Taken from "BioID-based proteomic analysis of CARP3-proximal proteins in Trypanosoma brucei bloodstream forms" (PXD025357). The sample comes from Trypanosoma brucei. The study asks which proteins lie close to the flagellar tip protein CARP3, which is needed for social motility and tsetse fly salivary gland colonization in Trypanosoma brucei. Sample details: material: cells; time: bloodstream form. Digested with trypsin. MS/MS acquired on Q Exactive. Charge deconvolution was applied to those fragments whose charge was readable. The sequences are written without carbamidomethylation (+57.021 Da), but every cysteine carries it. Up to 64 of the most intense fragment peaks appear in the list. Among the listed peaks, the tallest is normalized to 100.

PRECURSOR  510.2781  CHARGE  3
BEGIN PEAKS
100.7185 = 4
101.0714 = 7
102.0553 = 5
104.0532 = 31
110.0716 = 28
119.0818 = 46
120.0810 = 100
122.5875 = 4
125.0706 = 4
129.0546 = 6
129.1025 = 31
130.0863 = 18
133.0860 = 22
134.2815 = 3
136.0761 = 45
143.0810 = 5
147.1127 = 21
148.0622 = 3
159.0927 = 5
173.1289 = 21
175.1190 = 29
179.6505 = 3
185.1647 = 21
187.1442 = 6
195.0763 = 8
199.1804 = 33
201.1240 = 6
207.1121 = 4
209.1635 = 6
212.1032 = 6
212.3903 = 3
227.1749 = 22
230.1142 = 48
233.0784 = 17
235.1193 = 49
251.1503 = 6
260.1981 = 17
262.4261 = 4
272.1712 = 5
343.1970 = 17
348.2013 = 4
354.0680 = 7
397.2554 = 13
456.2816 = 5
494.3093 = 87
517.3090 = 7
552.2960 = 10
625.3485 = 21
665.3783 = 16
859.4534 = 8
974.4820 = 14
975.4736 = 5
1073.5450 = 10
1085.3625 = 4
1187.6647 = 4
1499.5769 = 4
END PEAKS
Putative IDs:
1. TQLLVDSFMPHLK [99%]
Mods: none | Chemical formula: C70H113N17O19S | Precursor error: +0.3 ppm | Share of listed intensity explained: 63% | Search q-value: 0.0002 | Taxon: Trypanosoma brucei | Measured neutral mass: 1527.812 Da | Order not shown by the fragments: T1-Q2, S7-F8
Annotated peaks: 101.0714 = imm Q; 104.0532 = imm M; 110.0716 = imm H; 120.0810 = imm F; 129.1025 = y1-H2O; 130.0863 = y1-NH3; 147.1127 = y1; 199.1804 = LL-CO internal; 212.1032 = b2-H2O; 227.1749 = LL internal; 230.1142 = b2; 235.1193 = PH internal; 251.1503 = HL internal; 260.1981 = y2; 343.1970 = b3; 348.2013 = PHL internal; 397.2554 = y3; 456.2816 = b4; 494.3093 = y4; 625.3485 = y5; 859.4534 = y7; 974.4820 = y8; 1073.5450 = y9